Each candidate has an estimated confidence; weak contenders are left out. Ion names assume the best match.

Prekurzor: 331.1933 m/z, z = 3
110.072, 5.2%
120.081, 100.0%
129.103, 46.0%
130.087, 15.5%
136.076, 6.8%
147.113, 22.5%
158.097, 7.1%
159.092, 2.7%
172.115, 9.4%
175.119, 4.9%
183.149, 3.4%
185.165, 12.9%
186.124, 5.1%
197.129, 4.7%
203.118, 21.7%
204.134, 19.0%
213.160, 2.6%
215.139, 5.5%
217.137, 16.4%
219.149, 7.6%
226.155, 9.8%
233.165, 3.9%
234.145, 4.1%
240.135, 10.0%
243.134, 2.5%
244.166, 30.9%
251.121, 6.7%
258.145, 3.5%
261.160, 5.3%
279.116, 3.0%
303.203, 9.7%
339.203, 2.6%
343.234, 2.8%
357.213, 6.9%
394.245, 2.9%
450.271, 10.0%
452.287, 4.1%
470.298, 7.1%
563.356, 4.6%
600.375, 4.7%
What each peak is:
- y1 +K, 147.113
- y2 +P, 244.166
- y3 +V, 343.234
- y5 +EK, 600.375
- b2 +FM, 279.116
- y1-H2O, 129.103
- y1-NH3, 130.087
- y2-H2O, 226.155
- a2, 251.121
- VP internal, 197.129
- LE-CO internal, 215.139
- EK-H2O internal, 240.135
- LE internal, 243.134
- EK internal, 258.145
- EKV-H2O internal, 339.203
- EKV internal, 357.213
- LEKV internal, 470.298
- imm. F, 120.081
Best match: FMLEKVPK
Match probability: 0.98
Formula: C47H78N10O11S
Theoretical neutral mass: 990.5572 Da
Precursor error: +0.9 ppm
Share of listed intensity explained: 63%
Cleavages seen: 5 of 7
Protein match: Propionyl-CoA carboxylase alpha chain, mitochondrial (Pcca, Q91ZA3)
Precursor neutral mass: 990.558 Da
Order not fixed by the main ion series: F1-M2, E4-K5

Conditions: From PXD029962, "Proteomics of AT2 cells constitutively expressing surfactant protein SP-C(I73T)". Organism: Mus musculus. The proteins were cleaved with trypsin. The mass spectrometer used was Q Exactive HF, with HCD as the fragmentation method.